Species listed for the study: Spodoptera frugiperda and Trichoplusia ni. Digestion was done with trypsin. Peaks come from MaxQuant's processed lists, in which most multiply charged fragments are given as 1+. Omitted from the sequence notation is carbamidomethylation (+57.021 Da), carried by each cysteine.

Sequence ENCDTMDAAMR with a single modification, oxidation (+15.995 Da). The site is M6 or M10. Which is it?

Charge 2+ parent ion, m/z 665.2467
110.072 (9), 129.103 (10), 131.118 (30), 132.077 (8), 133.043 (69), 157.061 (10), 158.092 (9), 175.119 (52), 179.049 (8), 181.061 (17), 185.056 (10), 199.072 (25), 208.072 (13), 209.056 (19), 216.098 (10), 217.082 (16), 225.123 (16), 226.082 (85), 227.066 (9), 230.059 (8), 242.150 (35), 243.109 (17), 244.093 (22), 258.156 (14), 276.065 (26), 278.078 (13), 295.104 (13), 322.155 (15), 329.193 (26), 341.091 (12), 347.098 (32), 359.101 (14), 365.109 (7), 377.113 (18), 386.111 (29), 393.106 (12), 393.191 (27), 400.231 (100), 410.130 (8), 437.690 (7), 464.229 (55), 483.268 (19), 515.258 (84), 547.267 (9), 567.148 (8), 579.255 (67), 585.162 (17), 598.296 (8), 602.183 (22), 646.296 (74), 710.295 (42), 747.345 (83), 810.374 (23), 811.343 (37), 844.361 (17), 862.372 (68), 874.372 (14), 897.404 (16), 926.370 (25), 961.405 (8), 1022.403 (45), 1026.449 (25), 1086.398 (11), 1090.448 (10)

Localized to M10: ENCDTMDAAM[+15.9949]R. The site that agrees with y3 at 393.191, y4 at 464.229 and y5 at 579.255 is M10 and not M6.

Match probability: 99%
Annotation: y4-CH4SO 400.231, b2-H2O 226.082, y5-CH4SO 515.258, y7-CH4SO 747.345, y6-CH4SO 646.296, Imm-C(cam) 133.043, y8-CH4SO 862.372, y5 579.255, y4 464.229, y1 175.119, y9-CH4SO 1022.403, y6 710.295, y7 811.343, b3-H2O 386.111, y3 393.191, y3-CH4SO 329.193, y8 926.370, b2 244.093, b5-H2O 602.183, int CDT 377.113, y2 322.155, y2-CH4SO 258.156, int CDT-H2O 359.101, y9 1086.398, a2 216.098, b2-NH3 227.066, y1-NH3 158.092